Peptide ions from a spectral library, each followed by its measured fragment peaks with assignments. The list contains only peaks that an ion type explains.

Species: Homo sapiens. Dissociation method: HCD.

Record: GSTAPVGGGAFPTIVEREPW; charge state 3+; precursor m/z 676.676
MZ 159.091 I 8 ann immonium W
MZ 169.134 I 32 ann int(PV-CO)
MZ 171.113 I 12 ann int(PT-CO)
MZ 181.097 I 10 ann int(PT-H2O)
MZ 187.144 I 4 ann int(TI-CO)
MZ 197.128 I 16 ann int(PV)
MZ 199.107 I 12 ann int(PT)
MZ 205.097 I 8 ann y1
MZ 215.139 I 5 ann int(TI)
MZ 228.098 I 52 ann b3-H2O
MZ 243.109 I 10 ann int(GGGA)
MZ 245.126 I 5 ann int(FP)
MZ 246.108 I 11 ann b3
MZ 254.150 I 9 ann int(PVG)
MZ 271.140 I 10 ann int(VGGG)
MZ 289.150 I 6 ann a4
MZ 299.135 I 36 ann b4-H2O
MZ 302.150 I 36 ann y2
MZ 311.171 I 4 ann int(PVGG)
MZ 317.145 I 12 ann b4
MZ 368.193 I 4 ann int(PVGGG)
MZ 408.207 I 5 ann y6^2
MZ 439.229 I 24 ann int(PVGGGA)
MZ 514.263 I 6 ann int(VERE)
MZ 563.797 I 20 ann y9^2
MZ 698.318 I 5 ann y5-H2O
MZ 716.335 I 55 ann y5
MZ 737.357 I 8 ann b10-H2O
MZ 755.368 I 8 ann b10
MZ 815.403 I 100 ann y6
MZ 847.436 I 9 ann y16-H2O^2
MZ 856.442 I 11 ann y16^2
MZ 874.438 I 4 ann a11
MZ 884.422 I 9 ann b11-H2O
MZ 902.434 I 13 ann b11
MZ 928.487 I 47 ann y7
MZ 1029.535 I 32 ann y8
MZ 1082.526 I 9 ann b13-H2O
MZ 1100.544 I 6 ann b13
MZ 1108.577 I 36 ann y9-H2O
MZ 1126.588 I 78 ann y9
MZ 1255.650 I 7 ann y10-H2O
MZ 1273.657 I 11 ann y10
MZ 1497.755 I 7 ann y14-H2O
MZ 1515.751 I 17 ann y14
Probability correct: 99%